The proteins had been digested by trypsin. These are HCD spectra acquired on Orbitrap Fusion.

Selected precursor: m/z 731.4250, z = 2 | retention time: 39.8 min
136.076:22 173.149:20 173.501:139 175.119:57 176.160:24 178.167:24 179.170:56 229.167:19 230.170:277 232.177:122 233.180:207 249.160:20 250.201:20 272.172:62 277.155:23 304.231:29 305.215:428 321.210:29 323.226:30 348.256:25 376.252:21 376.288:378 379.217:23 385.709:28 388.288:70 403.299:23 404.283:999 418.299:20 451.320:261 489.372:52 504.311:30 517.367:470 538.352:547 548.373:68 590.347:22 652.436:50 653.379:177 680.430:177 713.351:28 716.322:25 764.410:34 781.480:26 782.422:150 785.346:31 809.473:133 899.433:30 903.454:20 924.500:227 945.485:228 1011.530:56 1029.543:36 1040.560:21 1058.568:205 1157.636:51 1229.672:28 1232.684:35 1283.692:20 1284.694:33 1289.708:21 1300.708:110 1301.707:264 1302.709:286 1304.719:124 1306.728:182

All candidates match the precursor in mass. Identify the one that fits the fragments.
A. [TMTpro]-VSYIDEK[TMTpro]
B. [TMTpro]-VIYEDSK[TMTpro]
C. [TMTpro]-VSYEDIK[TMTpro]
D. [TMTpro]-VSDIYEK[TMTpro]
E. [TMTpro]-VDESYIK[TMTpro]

[TMTpro]-VIYEDSK[TMTpro], candidate B.

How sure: 99%
Explained peaks:
mz,ion
136.076,immonium Y
249.160,internal IY-CO
277.155,internal IY
305.215,whole tag
376.288,a1
404.283,b1
451.320,y1
489.372,a2
517.367,b2
538.352,y2
652.436,a3
653.379,y3
680.430,b3
764.410,y4-H2O
781.480,a4
782.422,y4
809.473,b4
924.500,b5
945.485,y5
1011.530,b6
1040.560,y6-H2O
1058.568,y6